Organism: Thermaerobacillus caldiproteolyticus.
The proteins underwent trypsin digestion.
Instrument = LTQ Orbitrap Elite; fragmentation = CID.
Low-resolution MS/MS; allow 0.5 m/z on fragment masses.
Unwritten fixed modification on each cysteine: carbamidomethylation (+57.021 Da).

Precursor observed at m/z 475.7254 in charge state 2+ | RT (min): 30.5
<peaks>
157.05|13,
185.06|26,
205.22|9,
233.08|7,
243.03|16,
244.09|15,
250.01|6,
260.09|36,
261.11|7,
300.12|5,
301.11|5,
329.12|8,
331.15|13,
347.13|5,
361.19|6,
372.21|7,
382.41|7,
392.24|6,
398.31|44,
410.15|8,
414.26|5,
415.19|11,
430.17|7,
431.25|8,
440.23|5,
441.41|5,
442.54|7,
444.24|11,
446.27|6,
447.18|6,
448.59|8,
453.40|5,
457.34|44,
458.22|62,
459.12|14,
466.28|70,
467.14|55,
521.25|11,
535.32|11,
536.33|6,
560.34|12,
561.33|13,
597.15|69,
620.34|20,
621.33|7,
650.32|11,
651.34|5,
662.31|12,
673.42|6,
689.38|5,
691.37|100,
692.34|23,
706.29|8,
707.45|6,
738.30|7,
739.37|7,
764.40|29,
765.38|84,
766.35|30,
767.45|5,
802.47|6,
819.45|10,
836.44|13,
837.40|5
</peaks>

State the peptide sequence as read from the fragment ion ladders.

For the precursor at m/z 475.7254 in charge state 2+, the neutral mass is 949.436 Da.

y ions read from the C-terminal end; the starting point is water plus a proton (19.018):
y? 392.24: +373.22 = an unresolved gap
y? 521.25: +129.01 = E
y? 620.34: +99.09 = V
y? 691.37: +71.03 = A
y? 819.45: +128.08 = K/Q
From the final y ion to the whole peptide (MH+): 130.99 = M

b ladder (N-terminus first), start = proton (1.007):
b2 260.09: +259.08 = a gap that may be C(+57.02) + V, or K/Q + M (this step gives no order)
b3 331.15: +71.06 = A
b4 430.17: +99.02 = V

These steps get as far as M(K/Q)AVE{373.22}, leaving the gaps open.

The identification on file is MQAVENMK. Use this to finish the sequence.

NMK accounts for the 373.22 gap (calc. 373.178).
Peptide mass: 949.436 Da (calculated).

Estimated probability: 99%
Annotated peaks: b2-NH3 at 243.03 | b2 at 260.09 | b3 at 331.15 | y3 at 392.24 | y7++ at 410.15 | b4 at 430.17 | precursor-H2O++ at 466.28 | y4 at 521.25 | y5 at 620.34 | y5 M+1 at 621.33 | y6 at 691.37 | y6 M+1 at 692.34 | y7-NH3 at 802.47 | y7 at 819.45